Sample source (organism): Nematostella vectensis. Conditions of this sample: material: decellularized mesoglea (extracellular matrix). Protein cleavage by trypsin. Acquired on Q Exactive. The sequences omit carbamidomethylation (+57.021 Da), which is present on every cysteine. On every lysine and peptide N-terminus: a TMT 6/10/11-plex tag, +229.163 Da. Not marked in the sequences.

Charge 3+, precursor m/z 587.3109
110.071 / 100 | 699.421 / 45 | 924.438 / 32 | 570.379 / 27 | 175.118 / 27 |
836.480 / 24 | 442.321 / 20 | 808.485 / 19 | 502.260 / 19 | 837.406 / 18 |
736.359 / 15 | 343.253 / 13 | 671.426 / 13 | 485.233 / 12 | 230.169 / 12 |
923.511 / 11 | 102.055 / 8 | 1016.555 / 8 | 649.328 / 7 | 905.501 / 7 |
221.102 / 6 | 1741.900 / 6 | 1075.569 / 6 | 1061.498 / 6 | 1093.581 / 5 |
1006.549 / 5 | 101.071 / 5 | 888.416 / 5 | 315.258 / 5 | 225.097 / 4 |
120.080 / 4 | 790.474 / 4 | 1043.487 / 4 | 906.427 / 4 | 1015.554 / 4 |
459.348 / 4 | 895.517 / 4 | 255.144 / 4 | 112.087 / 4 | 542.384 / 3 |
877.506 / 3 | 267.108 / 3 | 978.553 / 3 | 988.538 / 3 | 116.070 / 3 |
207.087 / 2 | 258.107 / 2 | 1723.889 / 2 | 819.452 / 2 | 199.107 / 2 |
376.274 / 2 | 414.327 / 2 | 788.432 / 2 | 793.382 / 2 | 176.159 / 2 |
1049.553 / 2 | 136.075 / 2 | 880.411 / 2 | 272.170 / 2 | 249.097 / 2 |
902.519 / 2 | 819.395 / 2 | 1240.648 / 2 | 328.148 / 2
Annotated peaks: 110.071 -> Imm-H, 699.421 -> b4, 924.438 -> y8, 570.379 -> b3, 175.118 -> y1, 836.480 -> b5, 442.321 -> b2, 808.485 -> a5, 502.260 -> y4, 837.406 -> y7, 736.359 -> y6, 343.253 -> b1, 671.426 -> a4, 485.233 -> y4-NH3, 230.169 -> tag ion, 923.511 -> b6, 102.055 -> Imm-E, 649.328 -> y5, 905.501 -> b6-H2O, 1061.498 -> y9, 1093.581 -> b8-H2O, 1006.549 -> b7-H2O, 101.071 -> Imm-Q, 315.258 -> a1, 225.097 -> int(HS), 120.080 -> Imm-F, 1043.487 -> y9-H2O, 906.427 -> y8-H2O, 895.517 -> a6, 112.087 -> Imm-R-NH3, 542.384 -> a3, 267.108 -> int(EH), 207.087 -> int(HS-H2O), 258.107 -> int(QE), 819.452 -> b5-NH3, 199.107 -> int(PT), 414.327 -> a2, 249.097 -> int(EH-H2O), 819.395 -> y7-H2O, 1240.648 -> b9-H2O, 328.148 -> int(PTE)
Candidate: LVQEHSTSFPTER
Match confidence: confident, 99%
Formula: C74[13C]4H123N20[15N]O25
Mass error: +0.3 ppm
Cleavages seen: 10 of 12
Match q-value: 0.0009
Protein match: Protein SSUH2 homolog (NEMVEDRAFT_v1g100491, A7S166)
Protein's organism: Nematostella vectensis
Precursor neutral mass: 1758.911 Da
Residues whose order the peaks leave open: P10-E12